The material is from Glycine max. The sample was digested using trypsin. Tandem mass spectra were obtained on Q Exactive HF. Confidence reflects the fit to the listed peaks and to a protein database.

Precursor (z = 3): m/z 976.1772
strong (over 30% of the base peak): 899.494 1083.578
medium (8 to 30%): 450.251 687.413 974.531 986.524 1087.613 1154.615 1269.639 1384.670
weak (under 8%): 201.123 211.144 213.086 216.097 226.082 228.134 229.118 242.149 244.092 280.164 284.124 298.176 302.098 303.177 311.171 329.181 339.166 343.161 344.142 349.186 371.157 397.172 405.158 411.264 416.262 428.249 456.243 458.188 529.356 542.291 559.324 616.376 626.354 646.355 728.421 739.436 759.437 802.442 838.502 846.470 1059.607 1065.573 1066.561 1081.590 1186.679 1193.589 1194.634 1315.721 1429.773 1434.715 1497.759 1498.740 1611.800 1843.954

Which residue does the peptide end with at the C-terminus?
Arginine, symbol R.

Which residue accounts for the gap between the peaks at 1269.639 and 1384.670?
The observed gap, 115.031, agrees with the residue mass of aspartate (D), 115.027.

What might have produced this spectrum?
YGKPLSLSQIVENIDDAPSPDASLLQR
Assignment confidence: confident, 99%

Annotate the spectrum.
ion	m/z
y10	1083.578
y8	899.494
y6	687.413
y13	1384.670
y11	1154.615
y9	986.524
b9	974.531
b10	1087.613
y12	1269.639
y8^2	450.251
y7	802.442
internal-VEN	343.161
b11	1186.679
y5	616.376
b7	759.437
y10^2	542.291
y3	416.262
internal-SQ	216.097
internal-LSQ	329.181
b17	1843.954
y10-18	1065.573
internal-PLSLSQ	626.354
internal-EN	244.092
b5	559.324
b3	349.186
b13	1429.773
y2	303.177
y10-17	1066.561
b12	1315.721
y14	1497.759
internal-LS	201.123
internal-EN-18	226.082
internal-NI	228.134
y15	1611.800
internal-PD	213.086
internal-VE	229.118
b8	846.470
internal-PLS	298.176
internal-IDD	344.142
internal-IVEN	456.243
internal-DAP	284.124
b5^2	280.164
internal-LSQ-18	311.171
internal-SQIV	428.249
internal-PL	211.144
b6	646.355
internal-PSPD	397.172
internal-DDA	302.098
internal-QI	242.149
internal-DAPS	371.157
internal-NIDD	458.188

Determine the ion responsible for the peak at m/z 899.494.
The ion y8 gives the peak at m/z 899.494; it corresponds to the last 8 residues (PDASLLQR), charge 1+.

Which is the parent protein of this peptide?
O-methyltransferase domain-containing protein (GLYMA_12G109800, I1LS00), residues 53 to 79.

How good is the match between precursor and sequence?
A theoretical m/z of 976.1767 puts the error at +0.5 ppm.

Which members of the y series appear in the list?
y2, y3, y5, y6, y7, y8, y9, y10, y11, y12, y13, y14 and y15.